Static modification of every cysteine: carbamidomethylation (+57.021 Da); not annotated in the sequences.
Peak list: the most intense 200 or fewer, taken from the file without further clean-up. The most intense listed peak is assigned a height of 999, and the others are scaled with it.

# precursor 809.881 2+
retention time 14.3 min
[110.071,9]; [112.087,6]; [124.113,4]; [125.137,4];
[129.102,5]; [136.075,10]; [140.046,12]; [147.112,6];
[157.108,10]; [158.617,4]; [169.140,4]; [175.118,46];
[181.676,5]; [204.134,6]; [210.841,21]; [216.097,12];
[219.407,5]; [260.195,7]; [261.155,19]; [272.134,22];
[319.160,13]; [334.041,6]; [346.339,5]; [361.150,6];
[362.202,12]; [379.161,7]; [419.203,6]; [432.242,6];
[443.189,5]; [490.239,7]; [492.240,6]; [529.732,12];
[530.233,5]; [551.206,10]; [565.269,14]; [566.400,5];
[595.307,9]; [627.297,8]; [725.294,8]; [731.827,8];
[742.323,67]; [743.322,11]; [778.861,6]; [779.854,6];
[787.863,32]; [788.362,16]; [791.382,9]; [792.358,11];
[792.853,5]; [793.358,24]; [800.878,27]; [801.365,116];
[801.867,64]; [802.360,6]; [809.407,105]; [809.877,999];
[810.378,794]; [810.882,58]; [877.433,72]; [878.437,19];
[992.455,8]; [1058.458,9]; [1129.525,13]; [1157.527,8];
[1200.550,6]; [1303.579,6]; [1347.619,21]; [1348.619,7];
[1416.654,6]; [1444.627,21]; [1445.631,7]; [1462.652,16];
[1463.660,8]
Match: RDFAHDTTNVGTER - confident
Modifications: none; Matched intensity: 85%; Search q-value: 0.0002; From protein: Spectrin beta chain (LOC116290061, A0A6P8HCV3); Residues: 1786-1799
What each peak is:
110.071	H immonium
112.087	R-NH3 immonium
157.108	y1-H2O
175.118	y1
216.097	internal TN
272.134	b2
419.203	b3
490.239	b4
529.732	b9^2+
530.233	b9^2+ M+1
565.269	y10^2+
627.297	b5
725.294	b6-NH3
731.827	y13^2+
742.323	b6
743.322	b6 M+1
800.878	parent-H2O^2+
801.365	parent-NH3^2+
801.867	parent-NH3^2+ M+1
809.877	parent^2+
810.378	parent^2+ M+1
810.882	parent^2+ M+2
877.433	y8
878.437	y8 M+1
992.455	y9
1058.458	b9
1129.525	y10
1157.527	b10
1200.550	y11
1347.619	y12
1348.619	y12 M+1
1444.627	b13
1445.631	b13 M+1
1462.652	y13
1463.660	y13 M+1

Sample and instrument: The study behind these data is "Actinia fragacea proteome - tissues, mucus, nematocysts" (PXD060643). The material is from Actinia fragacea. Proteins were proteolysed with trypsin. Note that the instrument was Q Exactive HF.